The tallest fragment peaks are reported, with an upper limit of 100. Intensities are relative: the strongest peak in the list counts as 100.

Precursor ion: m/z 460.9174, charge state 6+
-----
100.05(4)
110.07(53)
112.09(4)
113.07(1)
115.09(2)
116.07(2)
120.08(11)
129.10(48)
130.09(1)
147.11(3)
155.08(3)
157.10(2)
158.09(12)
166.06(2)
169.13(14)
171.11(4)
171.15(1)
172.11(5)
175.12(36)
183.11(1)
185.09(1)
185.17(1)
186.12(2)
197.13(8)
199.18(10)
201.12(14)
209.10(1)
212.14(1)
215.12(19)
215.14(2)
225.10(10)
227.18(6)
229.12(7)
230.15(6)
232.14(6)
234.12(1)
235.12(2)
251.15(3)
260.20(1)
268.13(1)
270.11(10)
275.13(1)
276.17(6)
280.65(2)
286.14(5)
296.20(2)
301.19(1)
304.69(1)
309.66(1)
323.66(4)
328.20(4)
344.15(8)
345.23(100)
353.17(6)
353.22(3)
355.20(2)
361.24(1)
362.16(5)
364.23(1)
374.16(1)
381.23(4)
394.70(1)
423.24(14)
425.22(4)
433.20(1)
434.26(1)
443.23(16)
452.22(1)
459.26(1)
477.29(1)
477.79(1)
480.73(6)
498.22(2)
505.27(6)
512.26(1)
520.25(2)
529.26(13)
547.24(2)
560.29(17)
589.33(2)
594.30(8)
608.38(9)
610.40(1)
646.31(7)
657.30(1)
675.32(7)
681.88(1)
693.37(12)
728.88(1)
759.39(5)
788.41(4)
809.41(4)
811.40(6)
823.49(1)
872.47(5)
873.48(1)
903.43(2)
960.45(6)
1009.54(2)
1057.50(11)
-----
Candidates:
#1 SHHANVLIHPVVGLTKPGDIDHFTR (prob. 99%)
Modified residues: none; Calculated mass: 2759.4620 Da; Bonds covered: 18 of 24; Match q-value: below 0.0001; Organism: Neurospora crassa; Neutral mass: 2759.461 Da; Residues the ladder does not order: S1-H2, P10-V12, G13-K16
Fragment ions: 110.07 Imm-H, 112.09 Imm-R-NH3, 120.08 Imm-F, 158.09 y1-NH3, 175.12 y1, 225.10 b2, 270.11 PGD internal, 276.17 y2, 280.65 y4++, 286.14 GDI internal, 296.20 PVV internal, 323.66 b6++, 344.15 b3-H2O, 353.17 y9+++, 353.22 PVVG internal, 362.16 b3, 364.23 LIH internal, 394.70 y6++, 423.24 y3, 433.20 b4, 452.22 y7++, 480.73 y8++, 498.22 PGDID internal, 505.27 b9++, 520.25 y9-H2O++, 529.26 y9++, 547.24 b5, 560.29 y4, 646.31 b6, 657.30 y5-H2O, 675.32 y5, 728.88 y13++, 759.39 b7, 788.41 y6, 872.47 b8, 903.43 y7, 960.45 y8, 1009.54 b9, 1057.50 y9

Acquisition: Sample: Neurospora crassa. Sample details: strain: FGSC 2489; genotype: wild type; medium: Vogel's salts, pre-grown on 2% sucrose; treatment: D-xylose; dose: 2 mM; time: 2 minute. Digestion protease: trypsin. The measurements were made on Q Exactive.